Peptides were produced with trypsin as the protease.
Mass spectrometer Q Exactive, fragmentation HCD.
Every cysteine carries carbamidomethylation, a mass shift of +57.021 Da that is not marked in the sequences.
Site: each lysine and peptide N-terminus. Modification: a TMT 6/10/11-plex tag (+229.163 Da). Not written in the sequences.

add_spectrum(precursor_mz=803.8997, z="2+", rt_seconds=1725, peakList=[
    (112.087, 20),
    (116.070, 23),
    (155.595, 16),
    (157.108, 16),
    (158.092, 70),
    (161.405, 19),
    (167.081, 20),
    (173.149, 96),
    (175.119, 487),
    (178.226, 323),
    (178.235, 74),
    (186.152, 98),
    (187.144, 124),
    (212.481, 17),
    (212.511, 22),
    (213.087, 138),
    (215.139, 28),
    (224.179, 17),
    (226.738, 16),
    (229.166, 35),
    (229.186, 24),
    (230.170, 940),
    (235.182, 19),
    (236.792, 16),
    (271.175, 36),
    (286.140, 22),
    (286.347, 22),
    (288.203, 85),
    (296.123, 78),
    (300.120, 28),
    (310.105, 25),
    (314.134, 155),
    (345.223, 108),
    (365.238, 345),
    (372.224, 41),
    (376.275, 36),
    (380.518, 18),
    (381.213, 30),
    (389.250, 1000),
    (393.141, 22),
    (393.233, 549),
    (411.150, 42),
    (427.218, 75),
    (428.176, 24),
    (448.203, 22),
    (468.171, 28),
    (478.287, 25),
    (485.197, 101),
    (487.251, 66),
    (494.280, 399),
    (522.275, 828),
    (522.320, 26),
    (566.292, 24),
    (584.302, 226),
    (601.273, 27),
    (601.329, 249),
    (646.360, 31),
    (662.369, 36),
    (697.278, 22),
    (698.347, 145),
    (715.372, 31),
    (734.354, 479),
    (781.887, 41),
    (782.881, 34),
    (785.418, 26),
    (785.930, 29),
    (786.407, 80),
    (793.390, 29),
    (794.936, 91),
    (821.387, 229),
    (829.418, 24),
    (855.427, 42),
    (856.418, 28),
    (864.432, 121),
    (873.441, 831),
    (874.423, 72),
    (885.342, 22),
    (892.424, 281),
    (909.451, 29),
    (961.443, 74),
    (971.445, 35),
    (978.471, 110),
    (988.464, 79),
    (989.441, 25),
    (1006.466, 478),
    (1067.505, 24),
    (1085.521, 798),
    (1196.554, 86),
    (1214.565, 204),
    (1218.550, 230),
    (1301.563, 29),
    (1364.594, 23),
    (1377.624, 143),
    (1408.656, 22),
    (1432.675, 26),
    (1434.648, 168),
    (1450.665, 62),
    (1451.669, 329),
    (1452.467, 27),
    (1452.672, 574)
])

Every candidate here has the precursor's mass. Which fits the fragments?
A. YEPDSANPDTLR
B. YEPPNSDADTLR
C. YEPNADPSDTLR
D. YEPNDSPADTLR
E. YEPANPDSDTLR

A
For the b and y ions, the match counts are 18 for A, 10 for B, 11 for C, 11 for D and 10 for E.

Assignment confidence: 0.99
Annotation:
immonium R-NH3: 112.087
y1-H2O: 157.108
y1-NH3: 158.092
y1: 175.119
internal TL-CO: 187.144
internal PD: 213.087
internal TL: 215.139
whole tag: 230.170
y2-NH3: 271.175
y2: 288.203
internal PDT-H2O: 296.123
internal PDS: 300.120
internal PDT: 314.134
a1: 365.238
y3-NH3: 372.224
y3: 389.250
b1: 393.233
internal PDTL: 427.218
internal NPDT: 428.176
internal PDSAN: 485.197
y4-NH3: 487.251
a2: 494.280
b2: 522.275
y5-NH3: 584.302
y5: 601.329
y6-NH3: 698.347
y6: 715.372
b4: 734.354
y7: 786.407
a5: 793.390
b5: 821.387
y8-H2O: 855.427
y8-NH3: 856.418
a6: 864.432
y8: 873.441
b6: 892.424
y9-NH3: 971.445
a7: 978.471
y9: 988.464
b7-NH3: 989.441
b7: 1006.466
y10-H2O: 1067.505
y10: 1085.521
y11-H2O: 1196.554
y11: 1214.565
b9: 1218.550
b11: 1432.675